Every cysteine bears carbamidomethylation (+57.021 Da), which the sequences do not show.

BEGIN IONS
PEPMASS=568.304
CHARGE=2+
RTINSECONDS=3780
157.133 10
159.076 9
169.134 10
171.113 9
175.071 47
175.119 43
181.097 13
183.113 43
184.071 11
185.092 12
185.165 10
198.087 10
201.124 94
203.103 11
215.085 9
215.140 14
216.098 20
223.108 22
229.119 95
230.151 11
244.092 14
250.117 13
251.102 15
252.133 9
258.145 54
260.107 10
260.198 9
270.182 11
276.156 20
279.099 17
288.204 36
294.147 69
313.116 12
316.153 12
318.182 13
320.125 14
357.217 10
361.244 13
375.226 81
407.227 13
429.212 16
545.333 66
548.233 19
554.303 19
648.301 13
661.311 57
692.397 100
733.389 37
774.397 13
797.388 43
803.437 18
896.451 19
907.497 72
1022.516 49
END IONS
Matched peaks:
276.156,y2
375.226,y3
545.333,y5
692.397,y6
907.497,y8
1022.516,y9
229.119,b2
316.153,b3
648.301,b6
258.145,y2-H2O
357.217,y3-H2O
803.437,y7-NH3
201.124,a2
171.113,internal GI
198.087,internal SQ-H2O
216.098,internal SQ
270.182,internal GIV
318.182,internal FGI
Top hit: LDSQFGIVEK
Confidence: 99%
Elemental formula: C51H82N12O17
Explained intensity: 50%
Protein: Uncharacterized protein (FCP_1, B8CGD3)
Protein positions: 349-358

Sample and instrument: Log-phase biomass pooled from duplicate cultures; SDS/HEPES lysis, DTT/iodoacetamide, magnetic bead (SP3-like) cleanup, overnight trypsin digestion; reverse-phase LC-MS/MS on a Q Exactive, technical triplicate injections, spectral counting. Sample conditions: organism: Thalassiosira pseudonana; strain: CCMP1335; material: whole cells; treatment: cobalt added (no zinc); time: log phase; medium: EDTA-buffered trace metal seawater medium. The digest was prepared with trypsin. The mass spectrometer was Q Exactive.